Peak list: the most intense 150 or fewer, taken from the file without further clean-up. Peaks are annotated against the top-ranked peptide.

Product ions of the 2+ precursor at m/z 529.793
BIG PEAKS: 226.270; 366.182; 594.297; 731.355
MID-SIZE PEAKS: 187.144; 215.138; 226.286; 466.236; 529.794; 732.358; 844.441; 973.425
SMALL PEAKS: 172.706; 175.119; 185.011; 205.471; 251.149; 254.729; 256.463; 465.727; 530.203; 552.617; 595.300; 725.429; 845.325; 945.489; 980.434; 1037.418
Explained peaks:
* 175.119 = y1 +R
* 466.236 = y3 +YQ
* 594.297 = y4 +Q
* 731.355 = y5 +H
* 366.182 = y5^2
* 844.441 = y6 +I
* 945.489 = y7 +T
* 215.138 = b2 +LT
* 187.144 = a2
* 251.149 = int IH
* 595.300 = y4 isotope
* 732.358 = y5 isotope
Likeliest peptide: LTIHQYQR
How sure: 0.99
Molecular formula: C47H75N15O13; Theoretical neutral mass: 1057.5669 Da; Matched intensity: 52%; Bond coverage: 6 of 7; Measured neutral mass: 1057.571 Da; Order not shown by the fragments: Y6-Q7

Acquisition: The study covers Synechocystis sp. PCC 6803 and Chlamydomonas reinhardtii. Conditions of this sample: extract: co-immunoprecipitation eluate, in-gel trypsin digest. Proteolytic enzyme: trypsin. Fragmentation was carried out by HCD.